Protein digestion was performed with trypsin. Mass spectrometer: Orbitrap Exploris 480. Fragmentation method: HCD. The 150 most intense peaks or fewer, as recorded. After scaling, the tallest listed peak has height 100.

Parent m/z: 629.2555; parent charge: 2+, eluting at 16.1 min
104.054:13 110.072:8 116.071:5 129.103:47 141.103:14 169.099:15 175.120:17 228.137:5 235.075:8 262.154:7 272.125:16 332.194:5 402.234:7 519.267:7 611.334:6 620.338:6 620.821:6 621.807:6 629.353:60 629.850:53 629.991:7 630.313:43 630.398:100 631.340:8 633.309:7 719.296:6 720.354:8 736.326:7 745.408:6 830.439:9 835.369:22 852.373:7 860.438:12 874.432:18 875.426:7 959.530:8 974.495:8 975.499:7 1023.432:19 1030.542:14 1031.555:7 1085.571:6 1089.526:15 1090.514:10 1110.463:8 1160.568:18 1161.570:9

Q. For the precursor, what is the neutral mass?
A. 1256.496 Da [(m/z − 1.00728) × 2].

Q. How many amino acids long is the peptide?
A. 11 residues long.

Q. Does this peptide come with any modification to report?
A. Yes, record oxidation on M1.

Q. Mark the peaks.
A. 175.120 y1 +R, 262.154 y2 +S, 519.267 y4 +AW, 633.309 y5 +N, 720.354 y6 +S, 835.369 y7 +D, 1023.432 y9 +GM, 1110.463 y10 +S, 235.075 b2 +M[Oxidation]S, 104.054 immonium M

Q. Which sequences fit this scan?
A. M[Oxidation]SGMDSNAWSR
Confidence in the match: 99%
Other contenders: none

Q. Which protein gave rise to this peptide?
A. DegT/DnrJ/EryC1/StrS family aminotransferase (C3Y92_20070, A0A4P6HR03, Solidesulfovibrio carbinolicus), residues 222 to 232.

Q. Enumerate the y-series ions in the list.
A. y1, y2, y4, y5, y6, y7, y9 and y10.

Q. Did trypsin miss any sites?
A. No.

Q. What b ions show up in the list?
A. b2.